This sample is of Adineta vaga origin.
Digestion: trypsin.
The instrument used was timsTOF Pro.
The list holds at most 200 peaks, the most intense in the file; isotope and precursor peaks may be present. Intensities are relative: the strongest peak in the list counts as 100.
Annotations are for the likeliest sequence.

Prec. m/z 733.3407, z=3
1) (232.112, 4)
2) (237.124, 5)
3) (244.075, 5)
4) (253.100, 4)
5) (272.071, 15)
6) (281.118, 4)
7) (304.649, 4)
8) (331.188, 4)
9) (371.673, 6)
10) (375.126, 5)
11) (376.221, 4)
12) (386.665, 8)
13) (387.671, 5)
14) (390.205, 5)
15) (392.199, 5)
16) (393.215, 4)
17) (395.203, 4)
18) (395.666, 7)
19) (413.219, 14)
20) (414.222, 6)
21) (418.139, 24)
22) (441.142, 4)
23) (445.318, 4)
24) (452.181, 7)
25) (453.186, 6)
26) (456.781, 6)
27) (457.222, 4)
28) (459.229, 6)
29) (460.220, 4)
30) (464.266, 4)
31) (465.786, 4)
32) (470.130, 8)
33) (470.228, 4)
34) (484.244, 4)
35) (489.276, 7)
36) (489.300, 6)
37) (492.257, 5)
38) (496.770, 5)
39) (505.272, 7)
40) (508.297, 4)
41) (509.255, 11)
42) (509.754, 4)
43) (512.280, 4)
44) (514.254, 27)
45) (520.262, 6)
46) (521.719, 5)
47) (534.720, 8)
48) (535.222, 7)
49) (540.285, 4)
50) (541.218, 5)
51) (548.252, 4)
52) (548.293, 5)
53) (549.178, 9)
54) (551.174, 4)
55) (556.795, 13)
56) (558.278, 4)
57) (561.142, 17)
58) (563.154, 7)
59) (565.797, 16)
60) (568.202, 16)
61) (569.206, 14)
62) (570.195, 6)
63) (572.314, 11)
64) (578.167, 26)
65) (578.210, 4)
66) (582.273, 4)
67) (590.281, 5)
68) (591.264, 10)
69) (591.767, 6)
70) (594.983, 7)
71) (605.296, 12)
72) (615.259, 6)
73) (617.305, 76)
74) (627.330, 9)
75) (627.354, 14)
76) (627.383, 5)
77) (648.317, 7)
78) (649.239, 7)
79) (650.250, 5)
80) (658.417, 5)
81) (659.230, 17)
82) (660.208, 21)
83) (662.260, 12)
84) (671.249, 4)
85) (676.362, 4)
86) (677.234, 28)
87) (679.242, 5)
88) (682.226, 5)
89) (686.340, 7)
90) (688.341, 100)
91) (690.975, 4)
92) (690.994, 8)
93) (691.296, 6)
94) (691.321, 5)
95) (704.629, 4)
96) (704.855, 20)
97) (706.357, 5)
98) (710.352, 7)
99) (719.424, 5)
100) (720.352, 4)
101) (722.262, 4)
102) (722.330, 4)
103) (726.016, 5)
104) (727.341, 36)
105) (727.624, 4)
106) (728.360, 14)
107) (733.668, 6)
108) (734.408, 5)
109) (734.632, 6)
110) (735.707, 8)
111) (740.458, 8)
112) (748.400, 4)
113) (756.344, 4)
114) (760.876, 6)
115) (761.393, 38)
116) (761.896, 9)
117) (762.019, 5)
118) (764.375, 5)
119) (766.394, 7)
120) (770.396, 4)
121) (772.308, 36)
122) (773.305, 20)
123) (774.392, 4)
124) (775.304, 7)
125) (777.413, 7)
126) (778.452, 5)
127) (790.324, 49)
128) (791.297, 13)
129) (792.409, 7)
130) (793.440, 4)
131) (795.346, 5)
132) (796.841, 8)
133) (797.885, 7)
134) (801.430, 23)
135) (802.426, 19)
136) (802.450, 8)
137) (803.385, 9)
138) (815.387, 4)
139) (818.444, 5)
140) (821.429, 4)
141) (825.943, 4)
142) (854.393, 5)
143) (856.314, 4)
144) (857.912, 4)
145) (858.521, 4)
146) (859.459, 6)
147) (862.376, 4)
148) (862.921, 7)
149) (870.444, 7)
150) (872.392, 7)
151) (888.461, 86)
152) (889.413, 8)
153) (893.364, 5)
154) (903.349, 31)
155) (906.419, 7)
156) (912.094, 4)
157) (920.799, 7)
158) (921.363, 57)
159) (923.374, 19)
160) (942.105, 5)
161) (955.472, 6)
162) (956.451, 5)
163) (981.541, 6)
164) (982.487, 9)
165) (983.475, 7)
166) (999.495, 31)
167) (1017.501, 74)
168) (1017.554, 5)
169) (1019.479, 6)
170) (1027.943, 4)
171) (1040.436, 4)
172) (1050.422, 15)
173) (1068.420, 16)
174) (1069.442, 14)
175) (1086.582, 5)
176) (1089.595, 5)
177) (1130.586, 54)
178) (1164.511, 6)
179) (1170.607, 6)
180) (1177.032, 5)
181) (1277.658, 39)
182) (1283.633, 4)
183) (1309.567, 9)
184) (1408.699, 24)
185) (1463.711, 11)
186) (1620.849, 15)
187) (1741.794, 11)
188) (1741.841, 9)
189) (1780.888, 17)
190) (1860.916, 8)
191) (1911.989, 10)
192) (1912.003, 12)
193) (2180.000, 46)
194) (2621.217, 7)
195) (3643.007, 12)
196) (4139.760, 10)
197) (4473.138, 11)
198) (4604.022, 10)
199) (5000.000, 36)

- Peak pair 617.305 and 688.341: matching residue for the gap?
  Difference 71.036, in line with alanine (A) (residue mass 71.037).

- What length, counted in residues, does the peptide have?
  It has 18 residues.

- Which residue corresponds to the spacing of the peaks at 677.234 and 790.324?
  The residue matching the gap of 113.090 is leucine or isoleucine (L/I), residue mass 113.084.

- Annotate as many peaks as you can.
  413.219 → y3 +EHK
617.305 → y5 +GF
688.341 → y6 +A
801.430 → y7 +L
888.461 → y8 +S
1017.501 → y9 +E
509.255 → y9^2+
1130.586 → y10 +L
565.797 → y10^2+
1277.658 → y11 +F
1408.699 → y12 +M
704.855 → y12^2+
761.393 → y13^2+ +L
1620.849 → y14 +V
1780.888 → y15 +C(+57.02)
955.472 → y16^2+ +E
418.139 → b3 +QC(+57.02)E
578.167 → b4 +C(+57.02)
677.234 → b5 +V
790.324 → b6 +L
921.363 → b7 +M
1068.420 → b8 +F
395.203 → y3-H2O
870.444 → y8-H2O
999.495 → y9-H2O
556.795 → y10-H2O^2+
272.071 → b2-NH3
561.142 → b4-NH3
659.230 → b5-H2O
660.208 → b5-NH3
772.308 → b6-H2O
903.349 → b7-H2O
1050.422 → b8-H2O
893.364 → a7
1040.436 → a8
727.341 → precursor-H2O^3+
390.205 → int(FLE)
392.199 → int(LMF)
549.178 → int(C(+57.02)EC(+57.02)V)
414.222 → y3 M+1
509.754 → y9^2+ M+1
761.896 → y13^2+ M+1
773.305 → b6-H2O M+1
802.426 → y7 M+1

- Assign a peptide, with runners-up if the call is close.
  QC(+57.02)EC(+57.02)VLMFLESLAGFEHK
Certainty: high

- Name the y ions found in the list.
  y3, y5, y6, y7, y8, y9, y10, y11, y12, y13, y14, y15 and y16.

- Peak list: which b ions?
  b3, b4, b5, b6, b7 and b8.

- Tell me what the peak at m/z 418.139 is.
  m/z: 418.139 | Ion: b3 | Description: the first 3 residues (QCE), charge 1+